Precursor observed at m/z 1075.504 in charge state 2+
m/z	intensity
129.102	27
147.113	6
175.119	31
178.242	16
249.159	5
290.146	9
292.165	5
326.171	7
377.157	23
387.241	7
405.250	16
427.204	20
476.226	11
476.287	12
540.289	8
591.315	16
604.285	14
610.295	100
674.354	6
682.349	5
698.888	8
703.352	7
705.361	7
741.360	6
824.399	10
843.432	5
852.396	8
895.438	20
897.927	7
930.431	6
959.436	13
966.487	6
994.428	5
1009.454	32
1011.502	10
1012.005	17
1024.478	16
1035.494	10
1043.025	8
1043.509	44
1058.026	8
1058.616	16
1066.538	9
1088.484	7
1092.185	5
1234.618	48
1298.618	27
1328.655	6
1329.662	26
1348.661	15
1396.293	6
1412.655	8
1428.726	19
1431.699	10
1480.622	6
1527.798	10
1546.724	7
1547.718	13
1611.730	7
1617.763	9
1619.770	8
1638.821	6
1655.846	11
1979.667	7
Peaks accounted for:
- 175.119: y1 +R
- 290.146: y2 +D
- 427.204: y3 +H
- 540.289: y4 +I
- 741.360: y6 +NS
- 959.436: y8 +AM(ox)
- 1088.484: y9 +E
- 1298.618: y11 +PI
- 1412.655: y12 +N
- 292.165: b2 +KY
- 405.250: b3 +I
- 476.287: b4 +A
- 591.315: b5 +D
- 852.396: b7 +M(ox)N
- 610.295: y5-NH3
- 895.438: y8-CH4SO
- 1024.478: y9-CH4SO
- 1234.618: y11-CH4SO
- 1348.661: y12-CH4SO
- 387.241: b3-H2O
- 674.354: b6-CH4SO
- 1546.724: b14-CH4SO
- 824.399: a7
- 1043.509: precursor-CH4SO++
- 1547.718: b14-CH4SO isotope
Matches: {"KYIADM(ox)NPIEAM(ox)NSIHDR": "99%"}
Theoretical neutral mass: 2148.9932 Da | Matched intensity: 53% | Measured neutral mass: 2148.993 Da | Residues whose order the peaks leave open: K1-Y2, P8-I9, A11-M12, N13-S14

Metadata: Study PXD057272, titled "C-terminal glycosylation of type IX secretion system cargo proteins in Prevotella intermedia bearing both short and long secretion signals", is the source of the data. The sample under study is from Prevotella intermedia ATCC 25611 = DSM 20706. Conditions of this sample: strain: ATCC 25611; medium: brain-heart infusion and tryptic soy broth with hemin, vitamin K and cysteine; time: 24 h growth. Enzyme: trypsin. The data come from Orbitrap Fusion Lumos.